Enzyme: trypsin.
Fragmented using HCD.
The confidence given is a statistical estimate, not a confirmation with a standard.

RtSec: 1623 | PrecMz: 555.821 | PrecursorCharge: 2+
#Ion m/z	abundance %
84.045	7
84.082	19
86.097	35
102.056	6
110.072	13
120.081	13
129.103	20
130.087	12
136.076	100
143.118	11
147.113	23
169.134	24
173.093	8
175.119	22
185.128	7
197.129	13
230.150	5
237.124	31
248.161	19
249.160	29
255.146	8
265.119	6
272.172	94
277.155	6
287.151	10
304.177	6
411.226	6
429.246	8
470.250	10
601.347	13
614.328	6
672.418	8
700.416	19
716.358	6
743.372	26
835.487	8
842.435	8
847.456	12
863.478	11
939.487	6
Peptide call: FRPSLVYTK
Probability correct: 99%
Other possibilities: none
Modified residues: none
Monoisotopic mass: 1109.6233 Da
Intensity explained: 54%
Precursor neutral mass: 1109.627 Da
Ion assignments: 84.082 -> imm. K-NH3, 86.097 -> imm. L/I, 120.081 -> imm. F, 129.103 -> y1-H2O, 130.087 -> y1-NH3, 136.076 -> imm. Y, 147.113 -> y1, 230.150 -> y2-H2O, 237.124 -> int. YT-CO, 248.161 -> y2, 265.119 -> int. YT, 287.151 -> b2-NH3, 304.177 -> b2, 411.226 -> y3, 470.250 -> b4-H2O, 601.347 -> b5, 672.418 -> a6, 700.416 -> b6, 835.487 -> a7, 863.478 -> b7